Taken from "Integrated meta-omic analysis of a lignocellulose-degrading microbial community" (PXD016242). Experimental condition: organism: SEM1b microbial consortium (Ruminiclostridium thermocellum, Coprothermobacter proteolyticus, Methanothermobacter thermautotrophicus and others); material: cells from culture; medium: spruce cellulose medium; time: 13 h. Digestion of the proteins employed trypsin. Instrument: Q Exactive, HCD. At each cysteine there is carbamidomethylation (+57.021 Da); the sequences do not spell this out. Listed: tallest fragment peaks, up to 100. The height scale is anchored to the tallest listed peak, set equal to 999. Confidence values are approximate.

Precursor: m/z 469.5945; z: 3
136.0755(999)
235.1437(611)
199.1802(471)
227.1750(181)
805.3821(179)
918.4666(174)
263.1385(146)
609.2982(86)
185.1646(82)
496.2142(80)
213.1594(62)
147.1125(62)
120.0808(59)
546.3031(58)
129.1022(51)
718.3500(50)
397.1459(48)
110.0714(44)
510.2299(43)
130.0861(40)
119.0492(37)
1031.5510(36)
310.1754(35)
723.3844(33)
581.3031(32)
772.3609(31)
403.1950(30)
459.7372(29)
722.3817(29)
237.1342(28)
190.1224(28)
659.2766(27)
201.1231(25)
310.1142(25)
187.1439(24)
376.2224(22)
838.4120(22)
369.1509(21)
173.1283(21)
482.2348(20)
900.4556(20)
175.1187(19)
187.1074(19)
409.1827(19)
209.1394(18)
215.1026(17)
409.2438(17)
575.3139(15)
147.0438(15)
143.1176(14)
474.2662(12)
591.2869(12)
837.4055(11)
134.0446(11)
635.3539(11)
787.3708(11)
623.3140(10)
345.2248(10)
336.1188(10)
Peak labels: 147.11 is y1 +K, 310.18 is y2 +Y, 409.24 is y3 +V, 546.30 is y4 +H, 718.35 is y6 +GD, 805.38 is y7 +S, 403.20 is y7^2, 918.47 is y8 +L, 459.74 is y8^2, 1031.55 is y9 +I, 263.14 is b2 +YV, 376.22 is b3 +I, 129.10 is y1-H2O, 130.09 is y1-NH3, 787.37 is y7-H2O, 900.46 is y8-H2O, 235.14 is a2, 173.13 is int(LS-CO), 185.16 is int(VI-CO), 199.18 is int(II-CO), 201.12 is int(LS), 209.14 is int(HV-CO), 213.16 is int(VI), 227.18 is int(II), 237.13 is int(HV), 310.11 is int(GDH), 397.15 is int(SGDH), 409.18 is int(GDHV), 110.07 is imm H, 136.08 is imm Y
ID: YVIILSGDHVYK
Match confidence: high
PTMs: none; Formula: C67H103N15O18; Measured neutral mass: 1405.762 Da; Order not fixed by the main ion series: Y1-V2, G7-D8